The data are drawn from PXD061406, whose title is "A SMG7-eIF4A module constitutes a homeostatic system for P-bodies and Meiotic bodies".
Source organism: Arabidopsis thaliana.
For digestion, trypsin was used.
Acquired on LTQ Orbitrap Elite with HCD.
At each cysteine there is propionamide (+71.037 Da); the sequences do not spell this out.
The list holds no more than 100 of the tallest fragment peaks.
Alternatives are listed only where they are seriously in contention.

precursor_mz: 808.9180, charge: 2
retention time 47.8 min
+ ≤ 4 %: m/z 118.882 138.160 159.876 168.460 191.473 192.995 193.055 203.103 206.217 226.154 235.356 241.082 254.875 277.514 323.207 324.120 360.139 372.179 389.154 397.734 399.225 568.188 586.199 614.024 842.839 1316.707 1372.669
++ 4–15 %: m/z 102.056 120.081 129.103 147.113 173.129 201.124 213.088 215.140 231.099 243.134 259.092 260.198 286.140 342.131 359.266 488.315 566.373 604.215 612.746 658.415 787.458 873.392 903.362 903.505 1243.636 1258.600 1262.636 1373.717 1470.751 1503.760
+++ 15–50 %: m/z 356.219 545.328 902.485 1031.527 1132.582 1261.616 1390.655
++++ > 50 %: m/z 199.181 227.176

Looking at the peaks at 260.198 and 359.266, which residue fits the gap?
Gap of 99.068 observed, consistent with residue mass 99.068 for valine (V).

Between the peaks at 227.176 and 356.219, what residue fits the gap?
Taking the difference yields 129.043, in agreement with glutamate (E), residue mass 129.043.

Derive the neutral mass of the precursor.
1615.821 Da = 2 × (m/z − 1.00728).

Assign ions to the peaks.
147.113: y1; 260.198: y2; 359.266: y3; 545.328: y5; 658.415: y6; 787.458: y7; 902.485: y8; 1031.527: y9; 1132.582: y10; 1261.616: y11; 1390.655: y12; 1503.760: y13; 227.176: b2; 356.219: b3; 129.103: y1-H2O; 199.181: a2; 203.103: internal ET-CO; 213.088: internal ET-H2O; 215.140: internal LE-CO; 231.099: internal ET; 241.082: internal EE-H2O; 243.134: internal LE; 259.092: internal EE; 286.140: internal GEV; 342.131: internal EET-H2O; 360.139: internal EET; 372.179: internal LEE; 399.225: internal LGEV; 102.056: immonium E

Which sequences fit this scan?
1. LLEETEDELGEVIK | confident, 99%

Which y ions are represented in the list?
y1, y2, y3, y5, y6, y7, y8, y9, y10, y11, y12 and y13.

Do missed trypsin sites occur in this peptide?
It has none.

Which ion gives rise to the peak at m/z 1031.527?
At m/z 1031.527 the ion is y9, which denotes the last 9 residues (EDELGEVIK), charge 1+.

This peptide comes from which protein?
Uncharacterized protein T8D8.4 (T8D8.4, Q9C8E9), residues 180 to 193 (shared; other genes: 3).